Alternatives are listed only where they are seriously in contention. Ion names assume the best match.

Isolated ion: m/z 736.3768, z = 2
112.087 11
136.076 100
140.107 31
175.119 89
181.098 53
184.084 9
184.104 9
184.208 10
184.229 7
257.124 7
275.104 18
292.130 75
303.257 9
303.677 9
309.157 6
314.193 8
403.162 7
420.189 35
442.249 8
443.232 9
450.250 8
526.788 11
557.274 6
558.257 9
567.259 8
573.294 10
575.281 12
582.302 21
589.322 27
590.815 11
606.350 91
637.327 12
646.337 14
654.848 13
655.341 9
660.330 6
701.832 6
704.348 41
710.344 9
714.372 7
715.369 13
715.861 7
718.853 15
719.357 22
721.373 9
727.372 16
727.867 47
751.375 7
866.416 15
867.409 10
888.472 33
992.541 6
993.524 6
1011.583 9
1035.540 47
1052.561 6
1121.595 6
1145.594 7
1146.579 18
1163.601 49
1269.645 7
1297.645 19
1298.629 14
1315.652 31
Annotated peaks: 136.08 = immonium Y, 606.35 = y4, 175.12 = y1, 292.13 = b2, 1163.60 = y8-NH3, 727.87 = prec-NH3(2+), 1035.54 = y7-NH3, 704.35 = y5-NH3, 420.19 = b3, 888.47 = y6-NH3, 589.32 = y4-NH3, 582.30 = y8-NH3(2+), 1297.65 = b9, 275.10 = b2-NH3, 727.37 = prec-H2O(2+), 866.42 = b6, 646.34 = y9-NH3(2+), 654.85 = y9(2+), 575.28 = int QFK(prop)D, 526.79 = y7(2+), 112.09 = immonium R-NH3, 590.82 = y8(2+), 721.37 = y5, 567.26 = b4, 442.25 = y3-NH3, 314.19 = y2-NH3, 1269.65 = a9, 257.12 = int QQ, 403.16 = b3-NH3, 751.38 = b5, 1052.56 = y7
Candidates:
* YQQFK(prop)DFQRR (probable)
Molecular formula: C67H98N20O18
Bonds covered: 7 of 9
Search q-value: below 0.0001
Neutral mass: 1470.739 Da
Order taken from the database: F7-R9

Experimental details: This sample is of Homo sapiens origin. Recorded for this sample: strain: U2OS; material: cells (histone gel bands from total extract). The digest was prepared with trypsin. MS2 spectra: HCD, acquired on Q Exactive HF.